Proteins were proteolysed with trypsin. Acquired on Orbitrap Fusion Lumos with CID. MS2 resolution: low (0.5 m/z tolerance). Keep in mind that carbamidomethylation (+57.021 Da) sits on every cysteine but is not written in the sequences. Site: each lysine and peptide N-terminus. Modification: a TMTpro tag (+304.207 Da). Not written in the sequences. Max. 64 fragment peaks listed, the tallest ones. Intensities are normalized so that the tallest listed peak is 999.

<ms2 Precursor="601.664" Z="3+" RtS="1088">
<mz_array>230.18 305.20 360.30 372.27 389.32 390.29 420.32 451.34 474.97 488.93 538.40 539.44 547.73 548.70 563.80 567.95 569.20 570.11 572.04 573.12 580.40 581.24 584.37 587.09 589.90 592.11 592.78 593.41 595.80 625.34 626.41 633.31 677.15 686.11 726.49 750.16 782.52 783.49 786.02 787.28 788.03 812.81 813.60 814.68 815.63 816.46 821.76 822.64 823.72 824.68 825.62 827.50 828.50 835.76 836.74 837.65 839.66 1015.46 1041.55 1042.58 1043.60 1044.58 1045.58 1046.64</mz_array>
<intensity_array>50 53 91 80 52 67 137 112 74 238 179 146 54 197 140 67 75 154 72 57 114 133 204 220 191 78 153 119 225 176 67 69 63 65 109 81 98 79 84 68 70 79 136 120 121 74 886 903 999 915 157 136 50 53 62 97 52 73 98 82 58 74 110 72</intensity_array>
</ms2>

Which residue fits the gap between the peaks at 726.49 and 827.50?
With a residue mass of 101.05, threonine (T) matches the gap of 101.01.

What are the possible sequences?
1) REEQETTSSK (firm)

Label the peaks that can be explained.
451.34 [y1 +K], 538.40 [y2 +S], 625.34 [y3 +S], 726.49 [y4 +T], 827.50 [y5 +T], 360.30 [b3++ +REE], 488.93 [b5++ +QE], 589.90 [b7++ +TT], 633.31 [b8++ +S], 595.80 [p-H2O+++], 626.41 [y3 isotope], 828.50 [y5 isotope]

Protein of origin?
Nucleoprotein TPR (Tpr, F1MA98), residues 566 to 575.

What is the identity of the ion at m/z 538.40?
That peak, m/z 538.40, is y2: the last 2 residues (SK), charge 1+.

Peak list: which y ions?
y1, y2, y3, y4 and y5.